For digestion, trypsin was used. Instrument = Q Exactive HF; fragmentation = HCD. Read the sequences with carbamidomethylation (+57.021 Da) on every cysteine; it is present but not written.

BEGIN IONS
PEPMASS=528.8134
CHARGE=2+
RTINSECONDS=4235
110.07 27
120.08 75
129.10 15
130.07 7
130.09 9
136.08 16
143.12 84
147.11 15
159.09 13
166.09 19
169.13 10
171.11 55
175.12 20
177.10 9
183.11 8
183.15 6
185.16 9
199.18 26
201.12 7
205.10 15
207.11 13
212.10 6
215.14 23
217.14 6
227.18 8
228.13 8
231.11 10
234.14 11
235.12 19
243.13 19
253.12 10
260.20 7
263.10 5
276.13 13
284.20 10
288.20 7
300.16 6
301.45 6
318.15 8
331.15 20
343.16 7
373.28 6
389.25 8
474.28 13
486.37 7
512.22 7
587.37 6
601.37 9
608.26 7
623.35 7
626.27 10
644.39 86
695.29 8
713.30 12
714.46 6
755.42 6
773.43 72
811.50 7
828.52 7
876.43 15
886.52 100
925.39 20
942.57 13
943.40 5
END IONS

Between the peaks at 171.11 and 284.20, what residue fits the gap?
The residue mass of leucine or isoleucine (L/I) is 113.08, which matches the gap of 113.09.

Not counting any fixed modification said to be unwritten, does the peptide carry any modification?
No.

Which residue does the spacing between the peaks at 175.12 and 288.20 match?
Subtraction gives 113.08, which matches the residue mass of leucine or isoleucine (L/I) (113.08).

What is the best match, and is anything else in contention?
AVLEGLWLR (secure)

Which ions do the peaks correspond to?
a2 (143.12) | immonium W (159.09) | b2 (171.11) | y1 (175.12) | internal-LE-CO (215.14) | internal-LE (243.13) | b3 (284.20) | y2 (288.20) | internal-LEG (300.16) | y3 (474.28) | y4 (587.37) | y5 (644.39) | y6-H2O (755.42) | y6 (773.43) | y7 (886.52)

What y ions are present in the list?
y1, y2, y3, y4, y5, y6 and y7.

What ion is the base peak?
Peak m/z 886.52 -> y7: the last 7 residues (LEGLWLR), charge 1+.